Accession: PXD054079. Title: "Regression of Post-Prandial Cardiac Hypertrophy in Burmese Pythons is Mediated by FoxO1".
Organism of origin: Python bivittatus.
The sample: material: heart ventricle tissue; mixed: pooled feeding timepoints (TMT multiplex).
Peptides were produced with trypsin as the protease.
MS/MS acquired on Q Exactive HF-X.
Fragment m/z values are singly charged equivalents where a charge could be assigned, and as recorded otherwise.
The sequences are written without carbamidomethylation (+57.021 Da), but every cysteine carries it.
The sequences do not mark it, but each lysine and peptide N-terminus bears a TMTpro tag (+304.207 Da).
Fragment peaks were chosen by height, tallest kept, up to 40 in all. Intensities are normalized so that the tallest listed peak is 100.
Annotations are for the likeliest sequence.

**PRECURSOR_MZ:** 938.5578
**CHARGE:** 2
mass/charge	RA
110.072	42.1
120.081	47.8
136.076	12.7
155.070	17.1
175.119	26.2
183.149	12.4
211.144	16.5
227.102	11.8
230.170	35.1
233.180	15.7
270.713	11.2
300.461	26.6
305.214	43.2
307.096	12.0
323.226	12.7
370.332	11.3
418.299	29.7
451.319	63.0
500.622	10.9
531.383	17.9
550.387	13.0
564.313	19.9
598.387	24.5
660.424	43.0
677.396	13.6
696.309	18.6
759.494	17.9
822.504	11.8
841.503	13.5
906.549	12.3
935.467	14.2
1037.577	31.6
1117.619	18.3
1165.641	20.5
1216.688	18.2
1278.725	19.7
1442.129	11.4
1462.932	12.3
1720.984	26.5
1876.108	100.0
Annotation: immonium F (120.081), immonium Y (136.076), tag ion (305.214), b1 (418.299), y1 (451.319), b2 (531.383), y2 (598.387), b3 (660.424), b4 (759.494), y4-NH3 (822.504), b6 (1037.577), y6 (1117.619), b7 (1165.641), y7 (1216.688), b8 (1278.725), precursor (1876.108)
Top hit: LLEVYDQLFK, 0.99
Modified residues: only the fixed ones; Backbone bonds with an ion: 8 of 9; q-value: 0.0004; Source protein: Nuclear pore complex protein Nup155 (NUP155, A0A9F2QZP2)